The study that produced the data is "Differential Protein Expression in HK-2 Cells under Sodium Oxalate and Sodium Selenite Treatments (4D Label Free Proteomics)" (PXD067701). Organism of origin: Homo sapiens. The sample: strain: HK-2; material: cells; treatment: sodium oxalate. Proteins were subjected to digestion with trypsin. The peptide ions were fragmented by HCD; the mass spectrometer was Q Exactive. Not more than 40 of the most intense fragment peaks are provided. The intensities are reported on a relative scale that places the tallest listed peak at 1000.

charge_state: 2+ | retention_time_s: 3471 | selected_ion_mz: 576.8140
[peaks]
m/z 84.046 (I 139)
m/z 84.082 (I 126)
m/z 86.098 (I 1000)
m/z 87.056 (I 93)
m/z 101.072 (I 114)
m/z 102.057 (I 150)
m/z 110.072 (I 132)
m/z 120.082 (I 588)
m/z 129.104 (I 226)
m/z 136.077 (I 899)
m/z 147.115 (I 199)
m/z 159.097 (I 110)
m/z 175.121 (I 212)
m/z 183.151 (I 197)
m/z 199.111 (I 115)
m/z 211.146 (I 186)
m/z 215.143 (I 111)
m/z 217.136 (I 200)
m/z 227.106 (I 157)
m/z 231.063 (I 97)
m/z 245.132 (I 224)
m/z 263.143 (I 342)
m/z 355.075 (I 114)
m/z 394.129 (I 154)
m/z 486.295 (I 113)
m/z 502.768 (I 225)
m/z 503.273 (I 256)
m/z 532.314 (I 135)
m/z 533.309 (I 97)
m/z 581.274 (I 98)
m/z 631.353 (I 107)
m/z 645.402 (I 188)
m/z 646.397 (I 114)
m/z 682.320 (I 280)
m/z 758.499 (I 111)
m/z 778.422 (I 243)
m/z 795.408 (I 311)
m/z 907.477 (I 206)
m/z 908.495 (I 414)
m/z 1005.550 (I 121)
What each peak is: y1 +R = 175.121; y4 +YQD = 581.274; y5 +T = 682.320; y6 +L = 795.408; y7 +L = 908.495; y8 +P = 1005.550; y8²⁺ = 503.273; b2 +FP = 245.132; a2 = 217.136; int PL-CO = 183.151; int PL = 211.146; int LT = 215.143; imm(Q-NH3) = 84.046; imm(L/I) = 86.098; imm(Q) = 101.072; imm(F) = 120.082; imm(Y) = 136.077
Possible peptides:
1. FPLLTYQDR 0.99
Monoisotopic mass: 1151.5975 Da; Mass error: +13.8 ppm; From protein: DNA-directed RNA polymerase I subunit RPA2 (POLR1B, Q9H9Y6); Organism: Homo sapiens; Peptide ends: one end was not made by the enzyme